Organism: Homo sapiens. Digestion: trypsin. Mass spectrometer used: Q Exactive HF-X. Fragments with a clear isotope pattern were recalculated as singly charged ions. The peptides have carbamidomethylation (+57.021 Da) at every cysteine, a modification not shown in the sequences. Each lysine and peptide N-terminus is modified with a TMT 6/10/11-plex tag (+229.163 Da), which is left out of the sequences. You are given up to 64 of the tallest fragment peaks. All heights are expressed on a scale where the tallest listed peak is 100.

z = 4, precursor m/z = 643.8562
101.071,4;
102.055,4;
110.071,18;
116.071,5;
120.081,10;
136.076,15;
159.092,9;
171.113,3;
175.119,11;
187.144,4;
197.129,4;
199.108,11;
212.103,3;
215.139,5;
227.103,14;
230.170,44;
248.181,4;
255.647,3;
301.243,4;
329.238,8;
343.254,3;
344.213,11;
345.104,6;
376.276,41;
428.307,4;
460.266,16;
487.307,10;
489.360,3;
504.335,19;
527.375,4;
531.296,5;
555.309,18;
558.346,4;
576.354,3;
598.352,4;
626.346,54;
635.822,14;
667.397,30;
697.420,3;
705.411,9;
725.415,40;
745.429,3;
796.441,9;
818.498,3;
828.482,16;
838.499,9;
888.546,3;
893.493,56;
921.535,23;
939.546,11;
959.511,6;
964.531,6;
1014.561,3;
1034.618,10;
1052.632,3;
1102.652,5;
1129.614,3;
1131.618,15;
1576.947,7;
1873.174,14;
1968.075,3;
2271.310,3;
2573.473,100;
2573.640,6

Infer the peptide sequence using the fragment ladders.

The precursor sits at m/z 643.8562 with charge 4+, so the neutral mass is 2571.396 Da.

Stepping through the y ions from the C-terminus, beginning from water plus a proton (19.018):
y1 376.276: +357.258 = K(+229.16)
y2 504.335: +128.059 = Q
y3 667.397: +163.062 = Y
y4 796.441: +129.044 = E
y5 893.493: +97.052 = P
y6 964.531: +71.038 = A
From the last y ion to the whole peptide (MH+): 1607.87 = a gap, not read here

Beginning at a proton (1.007), read the b ions from the N-terminus:
b1 344.213: +343.206 = N with the terminal +229.16
b3 555.309: +211.096 = a gap that could be N + P
b4 626.346: +71.037 = A
b5 725.415: +99.069 = V
b6 838.499: +113.084 = L/I
b7 939.546: +101.047 = T
b8 1052.632: +113.086 = L/I

b 1052.632 plus y 964.531 differs from the neutral mass plus two protons by 556.25 = a gap, not read here

That gives N[gap 211.096]AVLTL[gap 556.25]APEYQK; these steps do not settle the rest. Each L may be isoleucine.

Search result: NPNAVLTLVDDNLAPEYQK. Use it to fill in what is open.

211.096 = PN (calculated 211.096)
556.25 = VDDNL (calculated 556.249)
Calculated mass 2571.395 Da; observed 2571.396 Da.

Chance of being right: 99%
Assignments: imm. Q = 101.071 | imm. E = 102.055 | imm. Y = 136.076 | internal AV = 171.113 | internal LT-CO = 187.144 | internal LT-H2O = 197.129 | internal PE-CO = 199.108 | internal PN = 212.103 | internal LT = 215.139 | internal PE = 227.103 | whole tag = 230.170 | b1 = 344.213 | internal DDN = 345.104 | y1 = 376.276 | y2-NH3 = 487.307 | y2 = 504.335 | b3 = 555.309 | a4 = 598.352 | b4 = 626.346 | y3 = 667.397 | a5 = 697.420 | b5 = 725.415 | y4 = 796.441 | b6 = 838.499 | y5 = 893.493 | b7-H2O = 921.535 | b7 = 939.546 | y6 = 964.531 | b8-H2O = 1034.618 | b8 = 1052.632